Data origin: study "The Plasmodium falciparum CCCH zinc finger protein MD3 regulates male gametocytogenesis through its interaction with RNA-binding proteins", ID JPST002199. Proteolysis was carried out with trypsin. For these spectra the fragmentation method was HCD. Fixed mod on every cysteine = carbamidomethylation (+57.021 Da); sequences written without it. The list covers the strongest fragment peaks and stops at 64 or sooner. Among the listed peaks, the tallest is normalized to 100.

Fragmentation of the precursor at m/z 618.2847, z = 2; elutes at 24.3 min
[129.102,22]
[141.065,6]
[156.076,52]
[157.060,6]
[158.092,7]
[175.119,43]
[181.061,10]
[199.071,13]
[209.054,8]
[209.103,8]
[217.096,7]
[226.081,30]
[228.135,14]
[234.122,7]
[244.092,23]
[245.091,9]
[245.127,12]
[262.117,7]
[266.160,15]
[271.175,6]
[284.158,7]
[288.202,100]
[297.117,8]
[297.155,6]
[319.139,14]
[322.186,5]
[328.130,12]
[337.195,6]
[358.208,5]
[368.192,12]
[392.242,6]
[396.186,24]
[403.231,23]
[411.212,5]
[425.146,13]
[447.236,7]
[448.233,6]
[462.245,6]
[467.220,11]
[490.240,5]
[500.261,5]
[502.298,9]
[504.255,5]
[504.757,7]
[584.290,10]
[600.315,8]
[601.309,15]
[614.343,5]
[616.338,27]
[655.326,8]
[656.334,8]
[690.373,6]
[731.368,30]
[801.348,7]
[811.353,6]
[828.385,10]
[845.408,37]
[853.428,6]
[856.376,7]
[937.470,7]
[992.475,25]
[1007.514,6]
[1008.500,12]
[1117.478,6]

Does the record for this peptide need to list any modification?
No, none to report.

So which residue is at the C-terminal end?
R, arginine.

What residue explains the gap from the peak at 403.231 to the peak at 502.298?
gap=99.067; residue=valine (V); residue mass=99.068

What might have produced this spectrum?
* ENFNDNVDLR (0.99)

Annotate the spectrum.
| m/z | ion |
|---|---|
| 175.119 | y1+ |
| 288.202 | y2+ |
| 403.231 | y3+ |
| 502.298 | y4+ |
| 616.338 | y5+ |
| 731.368 | y6+ |
| 845.408 | y7+ |
| 992.475 | y8+ |
| 244.092 | b2+ |
| 158.092 | y1-NH3+ |
| 271.175 | y2-NH3+ |
| 828.385 | y7-NH3+ |
| 226.081 | b2-H2O+ |
| 234.122 | int. NF-CO |
| 262.117 | int. NF |

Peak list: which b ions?
b2.

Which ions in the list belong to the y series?
y1, y2, y3, y4, y5, y6, y7 and y8.

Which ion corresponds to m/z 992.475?
The peak at m/z 992.475 is the ion y8+, which here means the last 8 residues (FNDNVDLR), charge 1+.